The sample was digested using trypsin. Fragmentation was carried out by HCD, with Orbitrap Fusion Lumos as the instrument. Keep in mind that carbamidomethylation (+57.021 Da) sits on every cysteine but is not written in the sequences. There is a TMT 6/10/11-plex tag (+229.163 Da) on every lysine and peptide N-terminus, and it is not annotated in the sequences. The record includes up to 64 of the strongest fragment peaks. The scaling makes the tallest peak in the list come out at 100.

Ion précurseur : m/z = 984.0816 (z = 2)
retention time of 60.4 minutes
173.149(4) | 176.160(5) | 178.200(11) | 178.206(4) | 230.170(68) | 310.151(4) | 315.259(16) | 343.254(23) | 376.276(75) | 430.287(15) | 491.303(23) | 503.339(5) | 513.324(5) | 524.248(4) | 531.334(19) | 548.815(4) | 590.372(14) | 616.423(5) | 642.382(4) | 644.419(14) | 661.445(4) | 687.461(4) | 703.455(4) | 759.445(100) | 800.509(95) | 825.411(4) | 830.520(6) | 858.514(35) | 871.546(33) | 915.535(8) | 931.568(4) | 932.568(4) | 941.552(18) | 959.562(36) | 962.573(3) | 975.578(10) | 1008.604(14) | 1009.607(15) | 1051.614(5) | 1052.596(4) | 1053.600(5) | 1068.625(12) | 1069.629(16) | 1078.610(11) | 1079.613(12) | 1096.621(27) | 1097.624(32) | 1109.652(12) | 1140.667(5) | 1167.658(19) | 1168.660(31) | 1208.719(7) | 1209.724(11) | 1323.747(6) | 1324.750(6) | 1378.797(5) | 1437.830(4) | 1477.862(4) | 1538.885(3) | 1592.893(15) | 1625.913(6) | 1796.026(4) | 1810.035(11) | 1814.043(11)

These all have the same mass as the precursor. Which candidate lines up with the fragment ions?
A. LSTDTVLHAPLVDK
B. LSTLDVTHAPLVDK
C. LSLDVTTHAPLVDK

B: LSTLDVTHAPLVDK. Compare the matched b and y ions: 14 for A, 20 for B and 15 for C.

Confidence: confident
Peaks accounted for:
230.170  intact tag
310.151  THA internal
315.259  a1
343.254  b1
376.276  y1
430.287  b2
491.303  y2
503.339  a3
513.324  b3-H2O
531.334  b3
548.815  b8^2
590.372  y3
616.423  a4
644.419  b4
703.455  y4
759.445  b5
800.509  y5
830.520  a6
858.514  b6
871.546  y6
931.568  a7
932.568  a7 M+1
941.552  b7-H2O
959.562  b7
975.578  p-NH3^2
1008.604  y7
1009.607  y7 M+1
1068.625  a8
1078.610  b8-H2O
1079.613  b8-H2O M+1
1096.621  b8
1097.624  b8 M+1
1109.652  y8
1167.658  b9
1208.719  y9
1323.747  y10
1324.750  y10 M+1